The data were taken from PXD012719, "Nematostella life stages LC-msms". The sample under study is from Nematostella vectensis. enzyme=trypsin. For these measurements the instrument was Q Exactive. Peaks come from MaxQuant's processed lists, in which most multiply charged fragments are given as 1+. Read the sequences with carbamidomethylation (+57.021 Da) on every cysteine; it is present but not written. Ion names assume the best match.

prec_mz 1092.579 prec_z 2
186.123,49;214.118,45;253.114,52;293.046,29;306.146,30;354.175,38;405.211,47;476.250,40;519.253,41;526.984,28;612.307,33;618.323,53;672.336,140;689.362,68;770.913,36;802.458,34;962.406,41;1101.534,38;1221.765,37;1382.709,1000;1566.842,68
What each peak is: 186.123 a2+, 214.118 b2+, 306.146 int SAF, 354.175 b4-H2O+, 405.211 int VSAF, 519.253 b5+, 618.323 b6+, 672.336 b7-NH3+, 689.362 b7+, 1101.534 y9+, 1382.709 y12+, 1566.842 y14+
Possible identities:
1. NVSAFVAIPAIGICIYNAYK | fairly high
PTMs: only the fixed ones; Molecular formula: C102H158N24O27S; Explained intensity: 83%; Bonds covered: 6 of 19; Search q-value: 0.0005; Protein match: Cytochrome c oxidase polypeptide VIa (NEMVEDRAFT_v1g236477, A7RMA3); Organism: Nematostella vectensis; Neutral mass: 2183.143 Da; Order not shown by the fragments: N1-V2, S3-F5, P9-I11, G12-K20